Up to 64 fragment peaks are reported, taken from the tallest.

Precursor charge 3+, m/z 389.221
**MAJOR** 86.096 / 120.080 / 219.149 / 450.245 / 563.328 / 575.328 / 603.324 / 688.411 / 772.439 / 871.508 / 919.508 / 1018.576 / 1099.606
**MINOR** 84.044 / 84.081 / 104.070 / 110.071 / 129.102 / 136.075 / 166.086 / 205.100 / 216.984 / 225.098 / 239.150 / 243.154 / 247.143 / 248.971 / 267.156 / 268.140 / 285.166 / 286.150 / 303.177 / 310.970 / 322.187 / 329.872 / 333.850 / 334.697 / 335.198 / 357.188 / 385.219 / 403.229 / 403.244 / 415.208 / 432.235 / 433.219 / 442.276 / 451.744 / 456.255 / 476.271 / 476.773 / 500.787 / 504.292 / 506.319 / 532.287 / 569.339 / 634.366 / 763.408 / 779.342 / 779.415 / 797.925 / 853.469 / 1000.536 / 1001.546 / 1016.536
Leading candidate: FVREAIQRF
Est. probability: 99%
Competing matches: n/a
Modified residues: none
Chemical formula: C54H84N16O13
Share of listed intensity explained: 76%
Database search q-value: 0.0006
Protein match: Coatomer subunit beta (COPB1, P53618)
Position in protein: 423-431
Organism: Homo sapiens
Stretches of unproven order: none
Peak labels: 84.04 = Imm-E-H2O; 86.10 = Imm-L/I; 120.08 = Imm-F; 166.09 = y_1; 219.15 = a_2; 247.14 = b_2; 268.14 = internal RE-H2O; 285.17 = internal QR; 286.15 = internal RE; 322.19 = y_2; 357.19 = internal REA; 385.22 = internal VRE; 403.24 = b_3; 432.24 = y_3-H2O; 433.22 = y_3-NH3; 450.25 = y_3; 451.74 = y_7-NH3++; 456.26 = internal VREA; 500.79 = b_8++; 504.29 = a_4; 532.29 = b_4; 563.33 = y_4; 575.33 = a_5; 603.32 = b_5; 634.37 = y_5; 763.41 = y_6; 919.51 = y_7; 1001.55 = y_8-NH3; 1018.58 = y_8

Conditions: The study covers Homo sapiens and Human immunodeficiency virus 1. Recorded for this sample: strain: CD4.221-C*12:02; material: B lymphoblastoid cells; treatment: HIV-1 NL4-3 infection; genotype: virus wild type; time: 3 days post infection; extract: HLA class I peptides (W6/32 immunoprecipitation); fraction: odd fraction pool. Sample preparation did not include digestion with a protease. The spectra were recorded on Q Exactive HF.